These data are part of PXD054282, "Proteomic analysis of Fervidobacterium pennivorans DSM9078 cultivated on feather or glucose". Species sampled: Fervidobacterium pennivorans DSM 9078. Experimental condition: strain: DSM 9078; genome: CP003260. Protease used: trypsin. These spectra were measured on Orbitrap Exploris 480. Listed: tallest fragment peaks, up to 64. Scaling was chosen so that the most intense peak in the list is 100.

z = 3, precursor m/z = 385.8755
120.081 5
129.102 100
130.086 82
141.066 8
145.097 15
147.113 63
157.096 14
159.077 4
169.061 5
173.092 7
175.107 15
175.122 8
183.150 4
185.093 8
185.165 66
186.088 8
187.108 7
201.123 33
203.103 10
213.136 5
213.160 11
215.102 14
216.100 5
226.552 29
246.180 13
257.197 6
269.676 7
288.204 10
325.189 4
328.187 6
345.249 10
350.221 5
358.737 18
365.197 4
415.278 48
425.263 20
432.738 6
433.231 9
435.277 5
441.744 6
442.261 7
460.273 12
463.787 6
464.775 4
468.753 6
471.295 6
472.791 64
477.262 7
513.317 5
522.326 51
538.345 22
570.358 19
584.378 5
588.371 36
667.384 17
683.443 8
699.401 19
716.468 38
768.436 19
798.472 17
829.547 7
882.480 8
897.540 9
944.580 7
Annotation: 175.122 [y1], 288.204 [y2], 425.263 [y3], 213.136 [y3++], 538.345 [y4], 269.676 [y4++], 667.384 [y5], 768.436 [y6], 882.480 [y7], 441.744 [y7++], 477.262 [y8++], 203.103 [b2], 325.189 [y5-H2O++], 432.738 [y7-H2O++], 433.231 [y7-NH3++], 468.753 [y8-NH3++], 185.093 [b2-H2O], 175.107 [a2]
Top candidate: TTANTELHLR (0.99)
Modifications: none
Theoretical neutral mass: 1154.6044 Da
Precursor error: +0.2 ppm
Source protein: DUF4382 domain-containing protein (Ferpe_0803, H9UBM6)
Residues: 299-308
Precursor neutral mass: 1154.605 Da
Order taken from the database: none
Probable second peptide in the scan: IVDIKKDVVK [z=3] - 147.113 [y1], 213.160 [b2], 246.180 [y2], 328.187 [b3], 345.249 [y3], 588.371 [y5], 716.468 [y6], 829.547 [y7], 944.580 [y8]